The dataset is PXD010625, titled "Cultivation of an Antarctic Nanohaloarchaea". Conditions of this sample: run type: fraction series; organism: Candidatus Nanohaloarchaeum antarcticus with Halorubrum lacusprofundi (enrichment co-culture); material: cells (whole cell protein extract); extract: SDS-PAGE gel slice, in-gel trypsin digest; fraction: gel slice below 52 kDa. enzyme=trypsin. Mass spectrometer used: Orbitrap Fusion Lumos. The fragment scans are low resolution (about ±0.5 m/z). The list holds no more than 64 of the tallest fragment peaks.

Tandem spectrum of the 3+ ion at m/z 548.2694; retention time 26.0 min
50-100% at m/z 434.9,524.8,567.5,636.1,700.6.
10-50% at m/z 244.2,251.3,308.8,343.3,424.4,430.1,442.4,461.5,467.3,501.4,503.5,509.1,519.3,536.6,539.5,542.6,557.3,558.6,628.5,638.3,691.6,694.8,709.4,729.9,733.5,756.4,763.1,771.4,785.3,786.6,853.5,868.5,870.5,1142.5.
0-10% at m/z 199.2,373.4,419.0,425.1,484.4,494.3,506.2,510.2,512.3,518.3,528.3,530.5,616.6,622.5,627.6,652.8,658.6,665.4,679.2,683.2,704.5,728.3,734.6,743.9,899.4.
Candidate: AD[Carbamidomethyl]EHQFIEDGLRR - moderate, 75% or [Carbamidomethyl]-ADEHQFIEDGLRR - very weak, 10% or other - very weak, 15%
The fragments leave the site open.
Ion assignments, assuming the first: 700.6 y11++, 636.1 y10++, 524.8 y12+++, 567.5 y9++, 251.3 y4++, 786.6 y12++, 503.5 y8++, 542.6 prec-H2O+++, 1142.5 b9+, 424.4 y10+++, 244.2 b2+, 308.8 y5++, 501.4 y4+, 785.3 b6+, 638.3 b5+, 430.1 y7++, 373.4 y6++